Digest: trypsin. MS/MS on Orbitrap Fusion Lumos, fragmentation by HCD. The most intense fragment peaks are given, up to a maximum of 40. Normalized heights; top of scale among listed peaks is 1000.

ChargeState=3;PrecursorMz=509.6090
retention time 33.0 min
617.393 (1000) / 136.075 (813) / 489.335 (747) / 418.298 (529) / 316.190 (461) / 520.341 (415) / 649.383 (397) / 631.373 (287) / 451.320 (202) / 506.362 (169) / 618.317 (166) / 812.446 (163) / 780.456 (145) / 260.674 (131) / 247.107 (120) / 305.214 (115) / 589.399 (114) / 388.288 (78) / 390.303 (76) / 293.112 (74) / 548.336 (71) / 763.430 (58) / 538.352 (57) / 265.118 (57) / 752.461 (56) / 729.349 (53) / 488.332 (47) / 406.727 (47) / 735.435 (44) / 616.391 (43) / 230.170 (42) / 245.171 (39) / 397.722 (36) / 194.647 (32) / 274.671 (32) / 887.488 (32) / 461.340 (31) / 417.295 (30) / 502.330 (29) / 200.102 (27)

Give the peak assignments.
y1 = 451.32; y2 = 618.32; b1 = 418.30; b2 = 489.34; b3 = 617.39; b4 = 780.46; y2-H3PO4 = 520.34; y2-H3PO4++ = 260.67; y3-H3PO4 = 649.38; y3-H2O = 729.35; y4-H3PO4 = 812.45; y4-H3PO4++ = 406.73; b4-NH3 = 763.43; a1 = 390.30; a2 = 461.34; a3 = 589.40; a4 = 752.46; internal-AQ = 200.10; internal-YE-CO = 265.12; internal-YE = 293.11; immonium Y = 136.08; tag ion = 305.21

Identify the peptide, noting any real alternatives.
#1 (+304.21)-LAQYES(+79.97)K(+304.21) | 99%

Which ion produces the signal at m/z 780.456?
m/z 780.456 represents b4, namely the first 4 residues (LAQY), charge 1+.

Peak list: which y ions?
y1 and y2.